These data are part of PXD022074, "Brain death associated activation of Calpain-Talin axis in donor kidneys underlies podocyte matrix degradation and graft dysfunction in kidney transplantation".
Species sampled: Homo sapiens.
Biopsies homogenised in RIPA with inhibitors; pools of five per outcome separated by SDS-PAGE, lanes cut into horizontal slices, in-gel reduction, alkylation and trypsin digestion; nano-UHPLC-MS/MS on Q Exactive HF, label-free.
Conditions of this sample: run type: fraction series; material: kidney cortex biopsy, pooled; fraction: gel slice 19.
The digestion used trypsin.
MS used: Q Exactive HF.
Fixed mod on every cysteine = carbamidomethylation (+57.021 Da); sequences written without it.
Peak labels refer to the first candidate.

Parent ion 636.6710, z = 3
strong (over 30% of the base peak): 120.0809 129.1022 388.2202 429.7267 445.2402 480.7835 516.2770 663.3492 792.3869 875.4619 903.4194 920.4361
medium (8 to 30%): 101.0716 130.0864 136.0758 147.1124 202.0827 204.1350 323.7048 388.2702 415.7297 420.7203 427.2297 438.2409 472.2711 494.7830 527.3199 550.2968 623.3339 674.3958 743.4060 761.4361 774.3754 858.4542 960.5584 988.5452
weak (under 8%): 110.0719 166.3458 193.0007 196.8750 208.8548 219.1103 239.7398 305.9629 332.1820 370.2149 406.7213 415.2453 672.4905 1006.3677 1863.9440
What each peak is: 147.11 -> y1 +K; 204.14 -> y2 +G; 388.22 -> y4 +PS; 445.24 -> y5 +G; 516.28 -> y6 +A; 663.35 -> y7 +F; 332.18 -> y7++; 792.39 -> y8 +E; 920.44 -> y9 +Q; 527.32 -> b4; 674.40 -> b5 +F; 761.44 -> b6 +S; 875.46 -> b7 +N; 438.24 -> b7++; 988.55 -> b8 +L; 494.78 -> b8++; 623.33 -> b10++ +QE; 129.10 -> y1-H2O; 130.09 -> y1-NH3; 370.21 -> y4-H2O; 427.23 -> y5-H2O; 774.38 -> y8-H2O; 903.42 -> y9-NH3; 743.41 -> b6-H2O; 858.45 -> b7-NH3; 429.73 -> b7-NH3++; 550.30 -> b9-NH3++; 960.56 -> a8; 202.08 -> int(SN); 219.11 -> int(FA); 101.07 -> immonium Q; 120.08 -> immonium F
Best candidate: KRELFSNLQEFAGPSGK
Estimated confidence: 99%
Runners-up: n/a
Elemental formula: C85H134N24O26 | Calculated monoisotopic mass: 1906.9901 Da | Mass error: +0.6 ppm | Matched intensity: 81% | Bonds covered: 12 of 16 | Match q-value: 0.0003 | From protein: Thiol S-methyltransferase TMT1A (TMT1A, Q9H8H3) | Protein positions: 55-71 | Precursor neutral mass: 1906.991 Da